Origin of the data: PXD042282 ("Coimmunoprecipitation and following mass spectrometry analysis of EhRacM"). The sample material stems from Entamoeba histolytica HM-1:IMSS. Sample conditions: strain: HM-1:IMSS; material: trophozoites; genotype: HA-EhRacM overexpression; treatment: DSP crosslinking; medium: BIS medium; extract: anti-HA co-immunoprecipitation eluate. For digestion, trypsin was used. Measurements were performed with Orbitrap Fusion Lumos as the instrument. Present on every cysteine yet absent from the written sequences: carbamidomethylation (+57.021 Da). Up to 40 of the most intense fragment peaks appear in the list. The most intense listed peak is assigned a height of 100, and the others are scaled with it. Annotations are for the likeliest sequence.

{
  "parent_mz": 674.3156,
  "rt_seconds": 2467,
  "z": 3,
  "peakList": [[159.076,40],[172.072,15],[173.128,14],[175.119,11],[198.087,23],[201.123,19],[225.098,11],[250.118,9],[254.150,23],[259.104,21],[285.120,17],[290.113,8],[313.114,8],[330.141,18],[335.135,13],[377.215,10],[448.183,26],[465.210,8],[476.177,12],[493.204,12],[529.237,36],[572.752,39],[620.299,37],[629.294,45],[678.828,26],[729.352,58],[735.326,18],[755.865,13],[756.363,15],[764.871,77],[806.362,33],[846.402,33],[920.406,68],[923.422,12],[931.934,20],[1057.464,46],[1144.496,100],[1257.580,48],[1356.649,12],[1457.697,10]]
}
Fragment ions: y1 (175.119) | y3 (377.215) | y5 (620.299) | y6 (735.326) | y7 (806.362) | y8 (920.406) | y9 (1057.464) | y9²⁺ (529.237) | y10 (1144.496) | y10²⁺ (572.752) | y11 (1257.580) | y11²⁺ (629.294) | y12 (1356.649) | y12²⁺ (678.828) | y13 (1457.697) | y13²⁺ (729.352) | y14²⁺ (764.871) | y15²⁺ (846.402) | y17²⁺ (931.934) | b2 (159.076) | b4 (330.141) | b5 (493.204) | y14-H2O²⁺ (755.865) | y14-NH3²⁺ (756.363) | y17-NH3²⁺ (923.422) | b3-H2O (198.087) | b4-NH3 (313.114) | b5-NH3 (476.177) | a5 (465.210) | GN internal (172.072) | TV-CO internal (173.128) | TV internal (201.123) | SH internal (225.098) | SGN internal (259.104) | GNY internal (335.135)
Peptide matches: {"ASGNYATVISHNADNETTR": "99%"}
Mods: none
Formula: C82H129N27O33
Calculated mass: 2019.9246 Da
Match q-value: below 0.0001
Residues whose order the peaks leave open: A1-S2, G3-N4, N15-E16